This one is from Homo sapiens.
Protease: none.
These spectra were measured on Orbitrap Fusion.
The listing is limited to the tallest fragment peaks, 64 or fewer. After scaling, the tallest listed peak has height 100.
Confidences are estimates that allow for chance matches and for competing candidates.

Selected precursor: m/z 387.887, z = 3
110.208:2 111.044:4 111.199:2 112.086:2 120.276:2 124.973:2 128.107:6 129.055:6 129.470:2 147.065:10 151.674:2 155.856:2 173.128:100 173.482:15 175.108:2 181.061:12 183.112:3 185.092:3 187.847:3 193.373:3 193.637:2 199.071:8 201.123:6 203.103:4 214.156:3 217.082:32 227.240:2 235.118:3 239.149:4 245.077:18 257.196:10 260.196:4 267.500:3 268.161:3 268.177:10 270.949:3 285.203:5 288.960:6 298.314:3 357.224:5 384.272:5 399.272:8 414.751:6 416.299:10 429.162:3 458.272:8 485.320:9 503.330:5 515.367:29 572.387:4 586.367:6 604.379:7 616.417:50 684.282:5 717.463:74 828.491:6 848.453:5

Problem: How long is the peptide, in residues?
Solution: The peptide is 10 residues long.

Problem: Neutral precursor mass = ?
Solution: 1160.639 Da, which is the difference m/z − 1.00728 multiplied by 3.

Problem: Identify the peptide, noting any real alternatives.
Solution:
  SLDETTVRKL (prob. 0.99)

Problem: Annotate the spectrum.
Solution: 112.086 is R-NH3 immonium; 173.128 is a_2; 175.108 is int(TT-CO); 183.112 is b_2-H2O; 185.092 is int(TT-H2O); 201.123 is b_2; 203.103 is int(TT); 217.082 is int(DE-CO); 245.077 is int(DE); 260.196 is y_2; 285.203 is int(RK); 357.224 is int(TVR); 384.272 is int(VRK); 399.272 is y_3-NH3; 414.751 is y_7-H2O 2+; 416.299 is y_3; 458.272 is int(TTVR); 485.320 is int(TVRK); 515.367 is y_4; 616.417 is y_5; 717.463 is y_6; 828.491 is y_7-H2O

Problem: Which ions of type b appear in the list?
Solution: b2.

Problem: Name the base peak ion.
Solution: The signal at m/z 173.128 is annotated a_2: the first 2 residues (SL), charge 1+, minus CO.

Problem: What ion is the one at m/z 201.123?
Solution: Assignment for m/z 201.123: b_2, i.e. the first 2 residues (SL), charge 1+.

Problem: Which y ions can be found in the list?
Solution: y2, y3, y4, y5 and y6.